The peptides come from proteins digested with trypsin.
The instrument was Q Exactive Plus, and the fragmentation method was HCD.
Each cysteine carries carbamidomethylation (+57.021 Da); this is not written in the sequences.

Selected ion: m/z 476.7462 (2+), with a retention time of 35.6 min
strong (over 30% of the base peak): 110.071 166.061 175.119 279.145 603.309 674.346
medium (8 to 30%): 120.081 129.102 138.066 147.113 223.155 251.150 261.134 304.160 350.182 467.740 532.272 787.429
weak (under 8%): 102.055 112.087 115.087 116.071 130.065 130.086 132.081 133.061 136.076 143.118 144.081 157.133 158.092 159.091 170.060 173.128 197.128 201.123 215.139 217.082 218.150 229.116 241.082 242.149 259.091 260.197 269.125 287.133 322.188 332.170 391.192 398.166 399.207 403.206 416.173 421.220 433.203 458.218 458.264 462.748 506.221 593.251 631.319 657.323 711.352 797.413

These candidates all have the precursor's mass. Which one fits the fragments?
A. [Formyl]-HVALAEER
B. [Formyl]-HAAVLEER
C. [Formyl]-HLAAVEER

It's C: [Formyl]-HLAAVEER.

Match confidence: 0.90
Annotation:
166.061,b1
674.346,y6
110.071,immonium H
279.145,b2
175.119,y1
603.309,y5
304.160,y2
787.429,y7
251.150,a2
467.740,precursor-H2O²⁺
261.134,b2-H2O
350.182,b3
138.066,a1
532.272,y4
421.220,b4
158.092,y1-NH3
287.133,y2-NH3
433.203,y3
332.170,b3-H2O
102.055,immonium E
112.087,immonium R-NH3
631.319,b6-H2O
201.123,VE-CO internal
241.082,EE-H2O internal
416.173,y3-NH3
657.323,y6-NH3
403.206,b4-H2O
242.149,AAV internal
322.188,a3
259.091,EE internal
229.116,VE internal